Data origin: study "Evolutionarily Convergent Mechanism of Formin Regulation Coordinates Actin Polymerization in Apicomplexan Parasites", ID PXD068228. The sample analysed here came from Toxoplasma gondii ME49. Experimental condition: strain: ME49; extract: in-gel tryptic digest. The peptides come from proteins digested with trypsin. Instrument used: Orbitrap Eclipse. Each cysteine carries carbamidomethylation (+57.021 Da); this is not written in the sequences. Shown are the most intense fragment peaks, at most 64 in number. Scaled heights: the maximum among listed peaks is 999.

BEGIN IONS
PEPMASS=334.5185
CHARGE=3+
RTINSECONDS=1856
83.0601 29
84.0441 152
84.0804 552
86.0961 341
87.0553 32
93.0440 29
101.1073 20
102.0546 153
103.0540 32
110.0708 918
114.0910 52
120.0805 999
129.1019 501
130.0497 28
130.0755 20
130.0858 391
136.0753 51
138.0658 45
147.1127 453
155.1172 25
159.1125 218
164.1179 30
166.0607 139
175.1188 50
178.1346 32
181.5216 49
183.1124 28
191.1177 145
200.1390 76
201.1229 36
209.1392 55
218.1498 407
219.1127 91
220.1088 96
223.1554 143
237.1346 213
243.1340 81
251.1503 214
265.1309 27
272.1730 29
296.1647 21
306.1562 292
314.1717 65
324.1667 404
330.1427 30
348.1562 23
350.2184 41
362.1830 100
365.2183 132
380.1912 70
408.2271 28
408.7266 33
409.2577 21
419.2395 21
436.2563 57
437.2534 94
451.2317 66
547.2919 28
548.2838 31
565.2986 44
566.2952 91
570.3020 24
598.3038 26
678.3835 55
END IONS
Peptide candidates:
#1 SVHLEAFAK 0.99
Modified residues: none
Mass error: -0.5 ppm
Share of listed intensity explained: 90%
Source protein: Nucleolar protein 5, putative (TGME49_205510, S8F8S4)
Protein positions: 43-51
Taxon: Toxoplasma gondii
Neutral mass: 1000.534 Da
Peak labels:
| m/z | ion |
|---|---|
| 120.0805 | imm. F |
| 110.0708 | imm. H |
| 84.0804 | imm. K-NH3 |
| 129.1019 | y1-H2O |
| 147.1127 | y1 |
| 218.1498 | y2 |
| 324.1667 | b3 |
| 130.0858 | y1-NH3 |
| 86.0961 | imm. L/I |
| 306.1562 | b3-H2O |
| 159.1125 | a2 |
| 251.1503 | internal-HL |
| 237.1346 | internal-VH |
| 102.0546 | imm. E |
| 84.0441 | imm. E-H2O |
| 191.1177 | internal-AF-CO |
| 223.1554 | internal-HL-CO |
| 365.2183 | y3 |
| 362.1830 | internal-HLE-H2O |
| 437.2534 | b4 |
| 219.1127 | internal-AF |
| 566.2952 | b5 |
| 243.1340 | internal-LE |
| 200.1390 | y2-H2O |
| 380.1912 | internal-HLE |
| 451.2317 | internal-HLEA |
| 314.1717 | internal-LEA |
| 436.2563 | y4 |
| 678.3835 | y6 |
| 209.1392 | internal-VH-CO |
| 565.2986 | y5 |
| 350.2184 | internal-VHL |
| 201.1229 | y2-NH3 |
| 548.2838 | b5-H2O |
| 330.1427 | internal-EAF-H2O |
| 183.1124 | y3^2 |
| 408.2271 | y7^2 |
| 547.2919 | y5-H2O |
| 348.1562 | internal-EAF |
| 419.2395 | b4-H2O |
| 409.2577 | a4 |
| 101.1073 | imm. K |